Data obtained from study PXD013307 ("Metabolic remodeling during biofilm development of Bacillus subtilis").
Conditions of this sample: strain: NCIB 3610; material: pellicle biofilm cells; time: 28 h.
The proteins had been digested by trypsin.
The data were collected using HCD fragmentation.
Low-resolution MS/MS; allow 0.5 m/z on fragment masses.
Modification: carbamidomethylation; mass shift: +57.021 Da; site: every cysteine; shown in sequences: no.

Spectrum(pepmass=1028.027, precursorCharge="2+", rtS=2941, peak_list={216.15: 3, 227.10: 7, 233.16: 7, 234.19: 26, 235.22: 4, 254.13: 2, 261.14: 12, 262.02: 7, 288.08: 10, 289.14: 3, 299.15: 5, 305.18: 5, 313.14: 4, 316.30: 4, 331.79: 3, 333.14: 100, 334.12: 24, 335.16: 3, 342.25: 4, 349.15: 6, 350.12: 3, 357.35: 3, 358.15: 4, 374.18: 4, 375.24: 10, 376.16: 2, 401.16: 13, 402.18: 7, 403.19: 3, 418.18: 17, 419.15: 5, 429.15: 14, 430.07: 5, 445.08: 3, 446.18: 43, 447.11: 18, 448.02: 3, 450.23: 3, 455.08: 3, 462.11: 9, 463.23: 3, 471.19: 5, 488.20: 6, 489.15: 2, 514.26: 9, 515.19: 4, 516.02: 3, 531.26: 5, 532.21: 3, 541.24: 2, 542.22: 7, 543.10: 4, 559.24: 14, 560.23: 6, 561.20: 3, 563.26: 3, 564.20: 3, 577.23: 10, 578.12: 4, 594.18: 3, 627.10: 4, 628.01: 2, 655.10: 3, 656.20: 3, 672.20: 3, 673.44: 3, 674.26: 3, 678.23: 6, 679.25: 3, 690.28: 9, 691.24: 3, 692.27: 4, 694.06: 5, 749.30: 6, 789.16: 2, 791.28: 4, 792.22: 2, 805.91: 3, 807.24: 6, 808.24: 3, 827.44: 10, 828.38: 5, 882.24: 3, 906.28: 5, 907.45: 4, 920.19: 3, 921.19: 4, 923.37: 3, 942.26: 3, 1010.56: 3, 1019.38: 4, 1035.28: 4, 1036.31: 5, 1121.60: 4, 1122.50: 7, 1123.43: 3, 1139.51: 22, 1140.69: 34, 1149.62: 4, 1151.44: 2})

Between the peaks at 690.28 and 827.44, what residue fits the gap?
The distance between the peaks is 137.16, which fits the residue mass of histidine (H), 137.06.

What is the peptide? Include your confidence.
ANFLILDEPTNHLDLDSK (prob. 0.99)

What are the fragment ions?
[(234.19, "y2"), (305.18, "a3"), (333.14, "b3"), (349.15, "y3"), (418.18, "a4"), (429.15, "b4-17"), (430.07, "b4-17 M+1"), (446.18, "b4"), (462.11, "y4"), (463.23, "y4 M+1"), (531.26, "a5"), (541.24, "b5-18"), (542.22, "b5-17"), (559.24, "b5"), (577.23, "y5"), (578.12, "y5 M+1"), (690.28, "y6"), (691.24, "y6 M+1"), (827.44, "y7"), (828.38, "y7 M+1"), (923.37, "y8-18"), (1121.60, "y10-18"), (1122.50, "y10-17"), (1123.43, "y10-17 M+1"), (1139.51, "y10")]